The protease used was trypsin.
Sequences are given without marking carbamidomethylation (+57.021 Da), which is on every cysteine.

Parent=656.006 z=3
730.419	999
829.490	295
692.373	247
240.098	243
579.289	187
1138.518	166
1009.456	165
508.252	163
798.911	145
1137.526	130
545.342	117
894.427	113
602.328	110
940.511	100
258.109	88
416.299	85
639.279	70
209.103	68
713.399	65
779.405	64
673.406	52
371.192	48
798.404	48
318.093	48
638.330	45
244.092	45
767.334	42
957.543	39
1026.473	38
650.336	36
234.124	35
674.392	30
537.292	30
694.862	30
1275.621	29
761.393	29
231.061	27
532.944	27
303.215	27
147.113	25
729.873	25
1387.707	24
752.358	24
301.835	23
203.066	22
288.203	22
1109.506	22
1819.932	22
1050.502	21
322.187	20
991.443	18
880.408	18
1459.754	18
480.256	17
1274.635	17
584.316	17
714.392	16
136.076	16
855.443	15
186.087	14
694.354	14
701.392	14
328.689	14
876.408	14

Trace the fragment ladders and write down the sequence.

In neutral form, the 3+ precursor at m/z 656.006 has a mass of 1964.996 Da.

Reading from the C-terminal end, the y series starts at water plus a proton (19.018):
y1 147.113: +128.095 = K
y2 303.215: +156.102 = R
y3 416.299: +113.084 = L/I
y4 545.342: +129.043 = E
y5 673.406: +128.064 = Q
y6 730.419: +57.013 = G
y7 829.490: +99.071 = V
y8 957.543: +128.053 = Q
y? 1274.635: +317.092 = a stretch that the mass alone does not identify
y? 1387.707: +113.072 = L/I
Step from the final y ion to the whole peptide (MH+): 578.30 = a stretch that the mass alone does not identify

b fragments, read from the N-terminus, starting with one proton (1.007):
b2 258.109: +257.102 = maybe A + W, or C(+57.02) + P, or E + Q; order not shown
b3 371.192: +113.083 = L/I
b4 508.252: +137.060 = H
b5 579.289: +71.037 = A
b6 692.373: +113.084 = L/I
b7 779.405: +87.032 = S
b8 894.427: +115.022 = D
b9 1009.456: +115.029 = D
b10 1137.526: +128.070 = Q

Together the steps give <gap 257.102>LHALSDDQVGQELRK, with each open stretch written as its mass. Mass does not tell L from I, so L stands for either.

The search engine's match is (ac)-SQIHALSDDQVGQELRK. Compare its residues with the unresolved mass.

257.102: (ac)-SQ, 257.101 by calculation
The peptide's calculated mass is 1964.992 Da.

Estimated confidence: 99%
Assignments: 147.11 -> y1; 186.09 -> GQ internal; 203.07 -> SD internal; 209.10 -> HA internal; 231.06 -> DD internal; 240.10 -> b2-H2O; 244.09 -> DQ internal; 258.11 -> b2; 303.22 -> y2; 318.09 -> SDD internal; 322.19 -> IHA internal; 328.69 -> y5-NH3++; 371.19 -> b3; 416.30 -> y3; 480.26 -> a4; 508.25 -> b4; 545.34 -> y4; 579.29 -> b5; 650.34 -> precursor-NH3+++; 673.41 -> y5; 692.37 -> b6; 694.35 -> y12++; 713.40 -> y6-NH3; 729.87 -> y13++; 730.42 -> y6; 761.39 -> b7-H2O; 767.33 -> b14-NH3++; 779.41 -> b7; 798.40 -> y14++; 829.49 -> y7; 894.43 -> b8; 940.51 -> y8-NH3; 957.54 -> y8; 991.44 -> b9-H2O; 1009.46 -> b9; 1137.53 -> b10; 1274.64 -> y11; 1387.71 -> y12; 1819.93 -> y16-NH3